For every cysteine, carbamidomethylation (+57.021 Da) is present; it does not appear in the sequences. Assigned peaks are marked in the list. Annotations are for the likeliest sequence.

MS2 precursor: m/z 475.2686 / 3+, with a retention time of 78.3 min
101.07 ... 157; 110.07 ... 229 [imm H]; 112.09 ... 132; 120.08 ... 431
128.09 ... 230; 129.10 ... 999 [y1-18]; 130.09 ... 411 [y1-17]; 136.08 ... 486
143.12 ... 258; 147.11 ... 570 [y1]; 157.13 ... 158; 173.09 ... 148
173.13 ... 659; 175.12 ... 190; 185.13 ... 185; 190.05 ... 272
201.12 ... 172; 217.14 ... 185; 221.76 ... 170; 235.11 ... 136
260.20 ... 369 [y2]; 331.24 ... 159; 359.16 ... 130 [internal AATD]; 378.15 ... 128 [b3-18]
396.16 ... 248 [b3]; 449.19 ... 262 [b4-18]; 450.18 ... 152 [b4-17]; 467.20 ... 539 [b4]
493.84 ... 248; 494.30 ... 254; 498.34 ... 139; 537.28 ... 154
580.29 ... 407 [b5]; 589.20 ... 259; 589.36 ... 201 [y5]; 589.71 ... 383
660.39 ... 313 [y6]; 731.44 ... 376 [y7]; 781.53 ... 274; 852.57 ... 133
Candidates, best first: {"[+43.0058]-HNTALLAATDLLK": "firm"}
Elemental formula: C62H106N18O20 | Precursor mass error: +0.6 ppm | Cleavages seen: 8 of 12 | Precursor neutral mass: 1422.784 Da | Stretches of unproven order: H1-T3, T9-L11

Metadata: Sample organism: Homo sapiens. Conditions of this sample: material: liver tissue; method: LC-MS/MS, Q Exactive HF. Enzymatic digestion was performed using trypsin. Peptides were fragmented with HCD.